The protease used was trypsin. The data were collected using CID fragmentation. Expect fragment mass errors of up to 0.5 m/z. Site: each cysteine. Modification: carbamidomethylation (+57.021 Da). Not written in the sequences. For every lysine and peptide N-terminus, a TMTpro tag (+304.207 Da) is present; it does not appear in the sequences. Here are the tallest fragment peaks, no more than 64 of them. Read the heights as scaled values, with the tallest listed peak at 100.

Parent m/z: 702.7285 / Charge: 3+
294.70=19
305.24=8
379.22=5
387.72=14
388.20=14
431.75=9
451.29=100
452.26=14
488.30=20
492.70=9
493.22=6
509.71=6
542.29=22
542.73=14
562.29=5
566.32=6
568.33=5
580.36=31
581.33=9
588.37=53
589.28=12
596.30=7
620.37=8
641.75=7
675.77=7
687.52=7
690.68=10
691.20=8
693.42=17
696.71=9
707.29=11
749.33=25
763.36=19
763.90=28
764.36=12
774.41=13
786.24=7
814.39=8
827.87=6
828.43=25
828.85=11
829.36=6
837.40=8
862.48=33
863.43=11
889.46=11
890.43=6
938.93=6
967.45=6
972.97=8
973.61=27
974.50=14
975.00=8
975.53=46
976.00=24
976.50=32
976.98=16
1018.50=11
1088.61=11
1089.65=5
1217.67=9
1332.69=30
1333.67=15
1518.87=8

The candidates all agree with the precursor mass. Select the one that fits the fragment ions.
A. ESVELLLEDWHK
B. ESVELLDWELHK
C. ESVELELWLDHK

Candidate A, ESVELLLEDWHK.

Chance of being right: 0.99
Peak labels: 451.29 [y1], 588.37 [y2], 975.53 [b6], 862.48 [b5], 1332.69 [b9], 749.33 [b4], 488.30 [b6^2], 294.70 [y2^2], 1333.67 [b9 13C], 387.72 [y3^2], 452.26 [y1 13C], 774.41 [y3], 589.28 [y2 13C], 1018.50 [y5], 1088.61 [b7], 889.46 [y4], 863.43 [b5 13C], 431.75 [b5^2], 1217.67 [b8], 696.71 [parent-H2O^3], 1518.87 [b10], 620.37 [b3], 837.40 [y11^2], 509.71 [y5^2], 493.22 [a2], 890.43 [y4 13C], 566.32 [y6^2], 1089.65 [b7 13C]